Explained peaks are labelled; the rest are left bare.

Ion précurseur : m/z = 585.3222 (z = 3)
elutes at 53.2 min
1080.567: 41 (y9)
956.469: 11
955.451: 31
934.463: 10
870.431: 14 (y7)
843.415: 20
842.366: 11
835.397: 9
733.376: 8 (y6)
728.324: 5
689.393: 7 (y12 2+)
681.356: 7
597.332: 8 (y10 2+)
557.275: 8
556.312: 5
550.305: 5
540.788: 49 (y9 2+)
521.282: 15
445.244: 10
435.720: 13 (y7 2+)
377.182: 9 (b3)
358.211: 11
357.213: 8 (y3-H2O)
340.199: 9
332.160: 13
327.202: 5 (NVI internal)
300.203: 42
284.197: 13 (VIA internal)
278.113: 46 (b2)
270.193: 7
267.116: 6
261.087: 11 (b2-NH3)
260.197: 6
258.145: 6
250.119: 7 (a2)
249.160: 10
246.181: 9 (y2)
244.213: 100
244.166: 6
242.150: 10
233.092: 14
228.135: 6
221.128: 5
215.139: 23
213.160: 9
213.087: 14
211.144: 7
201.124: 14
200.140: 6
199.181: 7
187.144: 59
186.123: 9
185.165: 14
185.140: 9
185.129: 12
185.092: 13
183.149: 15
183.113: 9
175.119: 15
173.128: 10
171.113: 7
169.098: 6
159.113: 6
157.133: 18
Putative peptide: YNVIAIPIHKDDEVK [0.99]
PTMs: none; Molecular formula: C80H128N20O24; Error: +2.1 ppm; Explained intensity: 27%; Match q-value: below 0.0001; Stretches of unproven order: Y1-N2, I4-A5, P7-I8, K10-E13, V14-K15

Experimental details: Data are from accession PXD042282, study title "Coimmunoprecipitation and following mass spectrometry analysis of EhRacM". Sample origin: Entamoeba histolytica HM-1:IMSS. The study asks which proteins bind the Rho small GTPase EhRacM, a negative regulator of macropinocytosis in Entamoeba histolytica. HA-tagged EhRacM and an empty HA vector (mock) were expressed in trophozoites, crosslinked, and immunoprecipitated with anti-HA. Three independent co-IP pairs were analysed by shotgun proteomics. Sample conditions: strain: HM-1:IMSS; material: trophozoites; genotype: empty vector (pEhEx-HA mock); treatment: DSP crosslinking; medium: BIS medium; extract: anti-HA co-immunoprecipitation eluate. Proteins were proteolysed with trypsin. Acquisition instrument: Orbitrap Fusion Lumos.